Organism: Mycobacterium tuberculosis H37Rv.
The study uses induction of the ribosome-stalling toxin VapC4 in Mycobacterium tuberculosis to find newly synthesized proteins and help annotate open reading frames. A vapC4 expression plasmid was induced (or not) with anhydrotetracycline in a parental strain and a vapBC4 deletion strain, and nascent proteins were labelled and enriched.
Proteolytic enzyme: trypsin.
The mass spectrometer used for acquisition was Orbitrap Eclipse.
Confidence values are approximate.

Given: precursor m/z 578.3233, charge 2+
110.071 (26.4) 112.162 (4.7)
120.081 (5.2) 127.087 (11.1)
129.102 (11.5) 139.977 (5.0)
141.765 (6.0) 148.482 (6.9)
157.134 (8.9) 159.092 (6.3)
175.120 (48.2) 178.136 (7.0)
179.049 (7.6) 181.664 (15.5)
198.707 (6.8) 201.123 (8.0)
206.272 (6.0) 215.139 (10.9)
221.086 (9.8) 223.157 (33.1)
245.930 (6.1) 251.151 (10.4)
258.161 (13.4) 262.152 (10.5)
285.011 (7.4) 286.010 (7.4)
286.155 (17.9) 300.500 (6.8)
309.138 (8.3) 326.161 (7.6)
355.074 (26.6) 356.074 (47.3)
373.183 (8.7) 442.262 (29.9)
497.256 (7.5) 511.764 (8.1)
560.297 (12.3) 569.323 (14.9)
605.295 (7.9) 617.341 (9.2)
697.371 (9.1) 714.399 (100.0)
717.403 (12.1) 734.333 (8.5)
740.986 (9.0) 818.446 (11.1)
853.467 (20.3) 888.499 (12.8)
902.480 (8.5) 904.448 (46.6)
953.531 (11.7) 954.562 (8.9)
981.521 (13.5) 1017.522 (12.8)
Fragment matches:
159.092  W immonium
175.120  y1
258.161  a2
286.155  b2
442.262  b3
569.323  precursor-H2O 2+
617.341  y6
697.371  y7-NH3
714.399  y7
853.467  y8-NH3
953.531  a9
981.521  b9
Top hit: VWRPGQGTVR
How sure: strong
Lower-ranked matches: none found
Chemical formula: C51H82N18O13; Monoisotopic mass: 1154.6309 Da; Explained intensity: 37%; Bonds covered: 4 of 9; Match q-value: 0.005; Neutral mass: 1154.632 Da